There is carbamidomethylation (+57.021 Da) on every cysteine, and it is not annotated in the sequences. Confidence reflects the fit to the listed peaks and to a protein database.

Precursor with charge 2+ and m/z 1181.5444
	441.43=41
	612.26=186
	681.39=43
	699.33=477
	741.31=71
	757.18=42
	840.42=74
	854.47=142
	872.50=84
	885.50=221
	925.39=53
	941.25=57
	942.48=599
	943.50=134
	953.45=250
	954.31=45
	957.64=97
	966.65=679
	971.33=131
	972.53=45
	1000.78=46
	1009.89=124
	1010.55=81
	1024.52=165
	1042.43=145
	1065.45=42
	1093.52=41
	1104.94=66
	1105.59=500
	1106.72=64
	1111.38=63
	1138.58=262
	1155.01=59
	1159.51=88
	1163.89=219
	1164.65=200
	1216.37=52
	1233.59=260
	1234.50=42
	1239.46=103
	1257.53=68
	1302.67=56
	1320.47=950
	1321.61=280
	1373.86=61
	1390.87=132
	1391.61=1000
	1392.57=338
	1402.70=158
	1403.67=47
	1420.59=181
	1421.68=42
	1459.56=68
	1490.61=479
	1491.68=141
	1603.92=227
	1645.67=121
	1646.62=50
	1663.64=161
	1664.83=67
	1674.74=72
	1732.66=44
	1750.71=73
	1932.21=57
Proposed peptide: LTESPCALVASQYGWSGNMER[Label:13C(6)] (prob. 0.99)
Chemical formula: C94[13C]6H154N28O34S2; Calculated mass: 2361.0825 Da; Error: -3.5 ppm; Matched intensity: 84%; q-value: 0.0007; Protein: Endoplasmin (Hsp90b1, P08113); Residues: 640-660; Measured neutral mass: 2361.074 Da
Annotation:
* 1391.61 = y12
* 1320.47 = y11
* 966.65 = y17++
* 942.48 = y8
* 1105.59 = y9
* 1490.61 = y13
* 699.33 = y6
* 1392.57 = y12 isotope
* 1321.61 = y11 isotope
* 1233.59 = y10
* 953.45 = b9-H2O
* 1603.92 = y14
* 885.50 = y7
* 612.26 = y5
* 1420.59 = b13
* 1024.52 = b10-H2O
* 1663.64 = b15
* 1402.70 = b13-H2O
* 1042.43 = b10
* 854.47 = b8-H2O
* 1491.68 = y13 isotope
* 971.33 = b9
* 1009.89 = y18++
* 1645.67 = b15-H2O
* 1239.46 = b12-H2O
* 957.64 = y17-H2O++
* 872.50 = b8
* 1750.71 = b16
* 1674.74 = y15
* 741.31 = b7-H2O
* 1459.56 = b14-H2O
* 1257.53 = b12
* 1664.83 = b15 isotope
* 1106.72 = y9 isotope
* 1111.38 = b11-H2O
* 1302.67 = y11-H2O
* 925.39 = y8-NH3
* 1216.37 = y10-NH3
* 954.31 = b9-H2O isotope
* 972.53 = b9 isotope
* 1732.66 = b16-H2O
* 681.39 = y6-H2O
* 1065.45 = y19-H2O++
* 1421.68 = b13 isotope
* 1234.50 = y10 isotope
* 441.43 = y3

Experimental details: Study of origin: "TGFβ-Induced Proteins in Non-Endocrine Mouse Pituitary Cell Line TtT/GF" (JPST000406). Organism: Mus musculus. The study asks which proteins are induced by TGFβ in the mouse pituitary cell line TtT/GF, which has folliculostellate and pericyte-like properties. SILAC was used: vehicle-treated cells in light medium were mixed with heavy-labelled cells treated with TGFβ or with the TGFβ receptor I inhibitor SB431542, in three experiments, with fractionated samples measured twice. Experimental condition: strain: TtT/GF; material: cultured cells; silac mix: vehicle (light) and TGFβ (heavy); fraction: fraction 5. Enzyme used for proteolysis: trypsin. Data were collected on LTQ Orbitrap. Expect fragment mass errors of up to 0.5 m/z.